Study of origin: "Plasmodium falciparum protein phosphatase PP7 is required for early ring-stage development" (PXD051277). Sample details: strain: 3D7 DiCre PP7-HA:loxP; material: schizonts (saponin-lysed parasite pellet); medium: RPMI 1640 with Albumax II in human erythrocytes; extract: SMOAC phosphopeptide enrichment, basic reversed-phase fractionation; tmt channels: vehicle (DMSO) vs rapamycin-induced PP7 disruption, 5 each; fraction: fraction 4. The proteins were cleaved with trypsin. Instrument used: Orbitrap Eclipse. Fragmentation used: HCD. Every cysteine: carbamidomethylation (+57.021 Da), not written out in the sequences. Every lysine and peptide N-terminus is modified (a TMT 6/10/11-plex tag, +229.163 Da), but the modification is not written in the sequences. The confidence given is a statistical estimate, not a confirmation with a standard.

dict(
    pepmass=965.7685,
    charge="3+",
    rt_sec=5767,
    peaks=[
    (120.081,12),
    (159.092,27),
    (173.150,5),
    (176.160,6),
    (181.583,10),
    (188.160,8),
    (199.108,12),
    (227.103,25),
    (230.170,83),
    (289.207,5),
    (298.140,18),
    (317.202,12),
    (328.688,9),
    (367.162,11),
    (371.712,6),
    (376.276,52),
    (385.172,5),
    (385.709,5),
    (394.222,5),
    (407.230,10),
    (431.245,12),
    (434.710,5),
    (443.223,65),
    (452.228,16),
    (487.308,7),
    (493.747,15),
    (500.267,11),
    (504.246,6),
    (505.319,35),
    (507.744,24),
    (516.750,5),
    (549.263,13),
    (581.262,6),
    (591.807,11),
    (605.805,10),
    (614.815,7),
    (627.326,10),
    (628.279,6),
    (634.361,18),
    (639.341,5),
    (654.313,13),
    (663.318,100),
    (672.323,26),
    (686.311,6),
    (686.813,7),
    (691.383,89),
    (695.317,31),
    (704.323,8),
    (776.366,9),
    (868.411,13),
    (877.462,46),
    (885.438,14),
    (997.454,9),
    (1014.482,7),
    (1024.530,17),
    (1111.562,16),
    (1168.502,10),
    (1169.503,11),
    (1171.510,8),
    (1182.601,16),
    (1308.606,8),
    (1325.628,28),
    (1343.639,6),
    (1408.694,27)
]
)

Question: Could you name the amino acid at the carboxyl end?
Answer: The residue is lysine (K).

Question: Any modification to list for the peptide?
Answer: Yes, this peptide carries phosphorylation on S3 and oxidation on M8.

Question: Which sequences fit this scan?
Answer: SNS(+79.97)RNDEM(+15.99)LDPEASFWGEEK
Posterior probability: 98%

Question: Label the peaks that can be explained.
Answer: 120.08 (immonium F), 159.09 (immonium W), 199.11 (internal-PE-CO), 227.10 (internal-PE), 230.17 (cleaved tag), 289.21 (a1), 298.14 (internal-PEA), 317.20 (b1), 328.69 (b4-H3PO4++), 376.28 (y1), 385.17 (internal-PEAS), 385.71 (b5-H3PO4++), 431.25 (b2), 443.22 (b6-H3PO4++), 487.31 (y2-H2O), 500.27 (b3-H3PO4), 505.32 (y2), 507.74 (b7-H3PO4++), 581.26 (b8-H3PO4++), 591.81 (y8++), 634.36 (y3), 691.38 (y4), 695.32 (b10-H3PO4++), 877.46 (y5), 885.44 (b6-H3PO4), 1014.48 (b7-H3PO4), 1024.53 (y6), 1111.56 (y7), 1182.60 (y8), 1408.69 (y10)

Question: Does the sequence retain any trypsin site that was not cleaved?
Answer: Yes: after R4 (1 in all).